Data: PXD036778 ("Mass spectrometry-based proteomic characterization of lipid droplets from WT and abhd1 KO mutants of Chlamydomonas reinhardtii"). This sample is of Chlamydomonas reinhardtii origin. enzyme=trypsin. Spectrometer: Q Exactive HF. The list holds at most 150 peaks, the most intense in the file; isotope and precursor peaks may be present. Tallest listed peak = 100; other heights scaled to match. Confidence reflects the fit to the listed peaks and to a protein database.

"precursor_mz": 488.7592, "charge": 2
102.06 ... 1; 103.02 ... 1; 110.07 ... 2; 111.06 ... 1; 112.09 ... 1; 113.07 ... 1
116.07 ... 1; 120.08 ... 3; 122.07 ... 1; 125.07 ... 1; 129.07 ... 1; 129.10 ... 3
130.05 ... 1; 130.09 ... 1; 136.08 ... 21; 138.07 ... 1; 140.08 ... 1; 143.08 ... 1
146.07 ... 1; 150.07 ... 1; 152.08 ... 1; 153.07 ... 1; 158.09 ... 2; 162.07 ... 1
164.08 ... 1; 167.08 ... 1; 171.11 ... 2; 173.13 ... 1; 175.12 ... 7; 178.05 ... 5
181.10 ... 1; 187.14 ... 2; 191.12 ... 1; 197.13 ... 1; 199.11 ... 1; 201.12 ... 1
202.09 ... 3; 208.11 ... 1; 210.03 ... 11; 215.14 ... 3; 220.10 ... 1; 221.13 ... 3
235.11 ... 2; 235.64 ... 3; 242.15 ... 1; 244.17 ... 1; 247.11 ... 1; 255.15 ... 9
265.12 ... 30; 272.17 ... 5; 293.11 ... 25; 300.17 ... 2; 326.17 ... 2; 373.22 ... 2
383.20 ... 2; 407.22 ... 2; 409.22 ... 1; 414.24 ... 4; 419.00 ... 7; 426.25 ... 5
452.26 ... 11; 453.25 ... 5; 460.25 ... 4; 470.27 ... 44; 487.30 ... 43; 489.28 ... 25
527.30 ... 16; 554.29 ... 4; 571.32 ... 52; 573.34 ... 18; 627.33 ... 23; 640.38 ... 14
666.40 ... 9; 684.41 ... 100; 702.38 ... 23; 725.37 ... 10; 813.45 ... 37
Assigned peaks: 175.12: y1, 272.17: y2, 373.22: y3, 470.27: y4, 235.64: y4++, 571.32: y5, 684.41: y6, 813.45: y7, 293.11: b2, 158.09: y1-NH3, 255.15: y2-NH3, 452.26: y4-H2O, 453.25: y4-NH3, 554.29: y5-NH3, 666.40: y6-H2O, 265.12: a2, 171.11: internal TP-CO, 181.10: internal TP-H2O, 187.14: internal IT-CO, 197.13: internal IT-H2O, 199.11: internal TP, 215.14: internal IT, 102.06: imm E, 112.09: imm R-NH3, 136.08: imm Y
Call: YEITPTPR
Posterior probability: 99%
Runners-up: none found
PTMs: none | Elemental formula: C44H69N11O14 | Calculated mass: 975.5025 Da | Precursor error: +1.3 ppm | Explained intensity: 60% | Protein's organism: Chlamydomonas reinhardtii | Neutral mass: 975.504 Da | Order taken from the database: none